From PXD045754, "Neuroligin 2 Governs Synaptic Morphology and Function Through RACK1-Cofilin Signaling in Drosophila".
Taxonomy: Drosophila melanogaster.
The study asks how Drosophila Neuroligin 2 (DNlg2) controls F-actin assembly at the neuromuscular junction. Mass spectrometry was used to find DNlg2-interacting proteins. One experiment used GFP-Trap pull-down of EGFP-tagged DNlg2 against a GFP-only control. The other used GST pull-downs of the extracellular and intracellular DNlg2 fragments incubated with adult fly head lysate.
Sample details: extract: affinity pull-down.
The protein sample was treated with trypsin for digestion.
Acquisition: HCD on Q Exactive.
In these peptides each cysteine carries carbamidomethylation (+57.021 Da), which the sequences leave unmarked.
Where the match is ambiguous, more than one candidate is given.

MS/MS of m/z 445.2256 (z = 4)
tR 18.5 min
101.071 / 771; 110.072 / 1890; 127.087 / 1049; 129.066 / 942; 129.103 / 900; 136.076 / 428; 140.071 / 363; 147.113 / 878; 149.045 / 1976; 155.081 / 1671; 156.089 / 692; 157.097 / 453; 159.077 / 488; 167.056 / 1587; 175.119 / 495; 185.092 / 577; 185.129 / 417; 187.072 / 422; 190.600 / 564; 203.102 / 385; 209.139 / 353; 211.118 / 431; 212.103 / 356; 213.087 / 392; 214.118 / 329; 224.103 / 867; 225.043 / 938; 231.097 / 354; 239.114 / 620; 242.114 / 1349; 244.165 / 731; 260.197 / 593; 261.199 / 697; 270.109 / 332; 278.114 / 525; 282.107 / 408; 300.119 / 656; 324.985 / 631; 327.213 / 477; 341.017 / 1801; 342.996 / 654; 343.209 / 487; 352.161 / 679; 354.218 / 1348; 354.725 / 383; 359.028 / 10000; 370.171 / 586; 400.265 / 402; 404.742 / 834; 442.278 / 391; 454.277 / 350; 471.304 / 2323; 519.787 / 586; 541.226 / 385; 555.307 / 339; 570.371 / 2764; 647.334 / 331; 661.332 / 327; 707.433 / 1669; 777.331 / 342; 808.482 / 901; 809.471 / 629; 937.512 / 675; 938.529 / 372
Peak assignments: y1 at 147.113 | y2 at 244.165 | y3 at 400.265 | y4 at 471.304 | y5 at 570.371 | y6 at 707.433 | y6 2+ at 354.218 | y7 at 808.482 | y7 2+ at 404.742 | y8 at 937.512 | y9 2+ at 519.787 | y10 2+ at 555.307 | b2 at 129.066 | b5 at 370.171 | y1-H2O at 129.103 | y4-NH3 at 454.277 | y12-H2O 2+ at 647.334 | b5-H2O at 352.161 | a2 at 101.071 | int GPG at 212.103 | int PGS-H2O at 224.103 | int PGS at 242.114 | int PSD-H2O at 282.107 | int PSD at 300.119 | int VAR at 327.213 | int PGSPSD at 541.226 | imm(H) at 110.072
First choice: AGPGSPSDATETHVARPK
Posterior probability: 99%
Next best: n/a
Bond coverage: 12 of 17
Precursor neutral mass: 1776.873 Da
Order not fixed by the main ion series: A1-G2, P3-S5, P6-D8